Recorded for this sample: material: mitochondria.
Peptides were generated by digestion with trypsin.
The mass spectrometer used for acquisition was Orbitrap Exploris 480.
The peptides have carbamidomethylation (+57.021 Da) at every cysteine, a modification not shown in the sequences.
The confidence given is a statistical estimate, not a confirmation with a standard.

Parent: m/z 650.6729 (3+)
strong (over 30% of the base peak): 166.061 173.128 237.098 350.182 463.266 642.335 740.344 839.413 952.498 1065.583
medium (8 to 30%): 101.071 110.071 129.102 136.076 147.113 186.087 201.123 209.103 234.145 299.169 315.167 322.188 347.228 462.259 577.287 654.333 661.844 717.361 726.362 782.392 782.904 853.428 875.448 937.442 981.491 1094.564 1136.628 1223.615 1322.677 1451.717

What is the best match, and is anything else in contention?
TVNALEVELQAQHNLRD
Confidence: secure

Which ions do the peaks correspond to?
mz,ion
101.07,imm Q
110.07,imm H
173.13,a2
186.09,NA internal
201.12,b2
299.17,NAL internal
315.17,b3
654.33,y5
661.84,y11++
717.36,b13++
726.36,y12++
782.39,y6
782.90,y13++
839.41,b8-NH3
853.43,y7
875.45,y15++
952.50,b9-NH3
981.49,y8
1094.56,y9
1223.62,y10
1322.68,y11
1451.72,y12

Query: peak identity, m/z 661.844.
The ion observed at m/z 661.844 is y11++. It represents the last 11 residues (VELQAQHNLRD), charge 2+.

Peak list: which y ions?
y5, y6, y7, y8, y9, y10, y11, y12, y13 and y15.

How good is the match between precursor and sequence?
The computed m/z is 650.6728; the error is therefore +0.1 ppm.